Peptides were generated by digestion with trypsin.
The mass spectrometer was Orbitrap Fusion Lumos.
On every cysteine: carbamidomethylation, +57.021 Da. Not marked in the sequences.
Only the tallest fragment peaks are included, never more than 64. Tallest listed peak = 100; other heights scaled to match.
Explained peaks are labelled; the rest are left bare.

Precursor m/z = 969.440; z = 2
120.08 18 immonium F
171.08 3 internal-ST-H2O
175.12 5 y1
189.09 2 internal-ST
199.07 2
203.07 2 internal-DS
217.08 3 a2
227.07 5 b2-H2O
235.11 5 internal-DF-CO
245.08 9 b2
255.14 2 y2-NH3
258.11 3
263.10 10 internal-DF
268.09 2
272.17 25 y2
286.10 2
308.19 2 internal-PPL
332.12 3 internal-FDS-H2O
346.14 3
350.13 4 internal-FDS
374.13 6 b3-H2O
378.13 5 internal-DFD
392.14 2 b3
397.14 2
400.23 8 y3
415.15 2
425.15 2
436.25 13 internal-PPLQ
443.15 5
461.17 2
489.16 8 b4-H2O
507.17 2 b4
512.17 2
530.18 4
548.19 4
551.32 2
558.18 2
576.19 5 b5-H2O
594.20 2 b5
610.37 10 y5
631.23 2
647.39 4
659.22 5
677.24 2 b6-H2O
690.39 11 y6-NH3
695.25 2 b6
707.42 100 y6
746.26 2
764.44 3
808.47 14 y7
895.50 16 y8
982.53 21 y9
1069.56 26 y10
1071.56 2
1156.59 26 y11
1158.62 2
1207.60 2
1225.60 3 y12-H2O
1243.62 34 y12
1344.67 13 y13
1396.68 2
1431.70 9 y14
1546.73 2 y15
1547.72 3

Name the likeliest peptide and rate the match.
EDFDSTSSSSSTPPLQPR
P(correct): 0.99

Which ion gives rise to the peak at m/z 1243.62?
m/z 1243.62 is identified as y12, representing the last 12 residues (SSSSSTPPLQPR), charge 1+.